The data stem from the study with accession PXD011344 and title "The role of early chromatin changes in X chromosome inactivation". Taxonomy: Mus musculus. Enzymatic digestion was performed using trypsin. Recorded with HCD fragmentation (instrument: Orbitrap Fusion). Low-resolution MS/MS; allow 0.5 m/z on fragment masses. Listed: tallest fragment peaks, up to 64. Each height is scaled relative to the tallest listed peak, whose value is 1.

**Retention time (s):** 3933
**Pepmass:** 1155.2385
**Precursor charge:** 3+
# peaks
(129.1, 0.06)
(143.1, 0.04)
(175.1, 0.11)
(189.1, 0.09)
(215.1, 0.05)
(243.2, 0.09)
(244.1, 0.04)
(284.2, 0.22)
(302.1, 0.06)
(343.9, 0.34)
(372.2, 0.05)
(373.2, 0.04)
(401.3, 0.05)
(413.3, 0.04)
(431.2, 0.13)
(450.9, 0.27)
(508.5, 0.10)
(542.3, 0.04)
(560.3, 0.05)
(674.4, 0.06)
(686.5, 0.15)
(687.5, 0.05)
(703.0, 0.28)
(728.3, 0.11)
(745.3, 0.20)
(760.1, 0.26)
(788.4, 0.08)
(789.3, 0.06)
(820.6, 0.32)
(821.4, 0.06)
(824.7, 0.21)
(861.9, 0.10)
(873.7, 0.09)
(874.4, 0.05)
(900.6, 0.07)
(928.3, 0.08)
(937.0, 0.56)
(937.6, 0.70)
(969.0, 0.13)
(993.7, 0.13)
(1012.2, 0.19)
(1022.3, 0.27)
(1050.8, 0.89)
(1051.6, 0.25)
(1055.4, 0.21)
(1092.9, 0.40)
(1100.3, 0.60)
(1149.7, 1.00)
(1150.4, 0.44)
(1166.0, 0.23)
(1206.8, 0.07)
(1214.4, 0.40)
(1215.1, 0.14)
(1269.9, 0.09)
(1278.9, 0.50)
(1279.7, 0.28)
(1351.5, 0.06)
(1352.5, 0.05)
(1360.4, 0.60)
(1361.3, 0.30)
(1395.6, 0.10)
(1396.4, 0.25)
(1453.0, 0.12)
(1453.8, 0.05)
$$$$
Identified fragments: none made
Interpretation: unidentified